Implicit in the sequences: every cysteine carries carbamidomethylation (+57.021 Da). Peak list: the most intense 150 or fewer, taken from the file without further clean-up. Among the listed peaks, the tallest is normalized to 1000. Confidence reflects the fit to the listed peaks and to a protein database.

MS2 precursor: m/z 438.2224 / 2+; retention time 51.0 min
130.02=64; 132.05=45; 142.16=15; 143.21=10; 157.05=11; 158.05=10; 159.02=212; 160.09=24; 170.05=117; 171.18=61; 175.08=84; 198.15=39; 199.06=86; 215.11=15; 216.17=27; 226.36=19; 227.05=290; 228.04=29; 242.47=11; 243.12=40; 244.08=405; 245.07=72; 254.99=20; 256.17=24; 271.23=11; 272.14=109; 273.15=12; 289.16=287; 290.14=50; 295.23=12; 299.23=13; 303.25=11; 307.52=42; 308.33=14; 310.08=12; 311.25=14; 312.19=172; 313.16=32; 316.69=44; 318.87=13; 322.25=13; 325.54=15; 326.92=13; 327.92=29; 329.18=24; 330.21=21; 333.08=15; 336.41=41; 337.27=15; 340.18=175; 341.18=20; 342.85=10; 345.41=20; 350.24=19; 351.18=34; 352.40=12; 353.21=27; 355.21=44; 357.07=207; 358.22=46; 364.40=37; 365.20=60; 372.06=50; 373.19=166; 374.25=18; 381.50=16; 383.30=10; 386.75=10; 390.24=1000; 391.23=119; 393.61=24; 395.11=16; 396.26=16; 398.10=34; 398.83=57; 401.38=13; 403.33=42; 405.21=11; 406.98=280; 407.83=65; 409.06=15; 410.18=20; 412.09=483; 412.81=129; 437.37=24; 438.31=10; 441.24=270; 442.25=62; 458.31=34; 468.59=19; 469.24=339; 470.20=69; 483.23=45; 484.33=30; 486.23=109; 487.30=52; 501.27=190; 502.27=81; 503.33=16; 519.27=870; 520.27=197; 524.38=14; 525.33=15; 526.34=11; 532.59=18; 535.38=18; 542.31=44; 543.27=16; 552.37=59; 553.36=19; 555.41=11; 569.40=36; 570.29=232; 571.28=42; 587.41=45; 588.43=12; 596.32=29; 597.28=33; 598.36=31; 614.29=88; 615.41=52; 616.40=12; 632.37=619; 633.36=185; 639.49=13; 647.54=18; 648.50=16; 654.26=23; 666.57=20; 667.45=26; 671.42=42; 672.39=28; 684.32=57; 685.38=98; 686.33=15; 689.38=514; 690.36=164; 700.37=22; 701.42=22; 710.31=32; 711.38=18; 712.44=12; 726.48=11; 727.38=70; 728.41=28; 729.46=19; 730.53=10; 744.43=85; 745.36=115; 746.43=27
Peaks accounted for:
mz,ion
175.08,y1 +R
289.16,y2 +N
390.24,y3 +T
519.27,y4 +E
632.37,y5 +L
689.38,y6 +G
244.08,b2 +WG
357.07,b3 +L
486.23,b4 +E
701.42,b6 +TN
272.14,y2-NH3
373.19,y3-NH3
501.27,y4-H2O
684.32,b6-NH3
216.17,a2
329.18,a3
358.22,b3 M+1
374.25,y3-NH3 M+1
391.23,y3 M+1
520.27,y4 M+1
633.36,y5 M+1
690.36,y6 M+1
Top candidate: WGLETNR
Match confidence: confident, 99%
Also possible: none close
Mods: none
Formula: C38H58N12O12
Precursor mass error: +0.6 ppm
Intensity explained: 47%
Backbone bonds with an ion: 6 of 6
Protein's organism: Mesomycoplasma hyopneumoniae
Measured neutral mass: 874.430 Da

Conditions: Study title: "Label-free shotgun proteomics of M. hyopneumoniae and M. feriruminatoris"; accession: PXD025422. Species listed for the study: Mesomycoplasma hyopneumoniae 232 and Mycoplasma feriruminatoris. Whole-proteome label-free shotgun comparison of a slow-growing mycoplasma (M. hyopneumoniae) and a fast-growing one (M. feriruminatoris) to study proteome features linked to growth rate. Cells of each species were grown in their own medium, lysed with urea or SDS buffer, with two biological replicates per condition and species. The protein sample was treated with trypsin for digestion. Instrument used: LTQ Orbitrap Velos. Fragmentation used: CID. Fragment tolerance: 0.5 m/z.